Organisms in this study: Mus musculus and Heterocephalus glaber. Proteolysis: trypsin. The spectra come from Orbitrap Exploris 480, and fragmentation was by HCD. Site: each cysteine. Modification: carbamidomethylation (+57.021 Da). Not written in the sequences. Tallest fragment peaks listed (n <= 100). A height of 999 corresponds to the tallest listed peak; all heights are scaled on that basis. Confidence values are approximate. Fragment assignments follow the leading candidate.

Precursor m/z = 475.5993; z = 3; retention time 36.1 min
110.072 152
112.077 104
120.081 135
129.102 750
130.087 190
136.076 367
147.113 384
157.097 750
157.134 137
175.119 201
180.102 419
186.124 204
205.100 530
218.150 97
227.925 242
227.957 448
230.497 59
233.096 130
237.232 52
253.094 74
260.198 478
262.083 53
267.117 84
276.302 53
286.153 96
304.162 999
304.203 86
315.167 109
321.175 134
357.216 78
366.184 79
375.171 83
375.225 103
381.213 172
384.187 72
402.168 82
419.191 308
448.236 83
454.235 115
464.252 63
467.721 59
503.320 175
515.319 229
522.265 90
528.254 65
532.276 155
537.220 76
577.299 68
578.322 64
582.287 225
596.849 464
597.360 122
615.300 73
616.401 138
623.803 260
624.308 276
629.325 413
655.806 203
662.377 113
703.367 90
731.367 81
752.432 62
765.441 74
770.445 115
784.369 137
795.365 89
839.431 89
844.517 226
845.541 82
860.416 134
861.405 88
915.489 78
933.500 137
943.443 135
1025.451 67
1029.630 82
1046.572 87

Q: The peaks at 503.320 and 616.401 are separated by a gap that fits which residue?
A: Difference 113.081, in line with leucine or isoleucine (L/I) (residue mass 113.084).

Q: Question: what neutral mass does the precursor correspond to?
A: 1423.776 Da; that is (m/z − 1.00728) times 3.

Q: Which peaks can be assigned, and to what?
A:
  147.113 y1 +K
  260.198 y2 +L
  375.225 y3 +D
  503.320 y4 +K
  616.401 y5 +I
  844.517 y7 +DL
  1029.630 y9 +GK
  515.319 y9++
  596.849 y10++ +Y
  662.377 y11++ +M
  233.096 b2 +TM
  129.102 y1-H2O
  130.087 y1-NH3
  357.216 y3-H2O
  205.100 a2
  136.076 Y immonium

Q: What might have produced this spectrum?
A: TMYGKDLIKDLK (0.99)

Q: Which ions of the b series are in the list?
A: b2.

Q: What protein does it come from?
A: Annexin A7 (Anxa7, Q07076, Mus musculus), residues 204 to 215; the same sequence is also encoded elsewhere (other genes: 1).

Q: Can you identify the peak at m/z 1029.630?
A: The peak at m/z 1029.630 is y9: the last 9 residues (GKDLIKDLK), charge 1+.

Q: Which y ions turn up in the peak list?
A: y1, y2, y3, y4, y5, y7, y9, y10 and y11.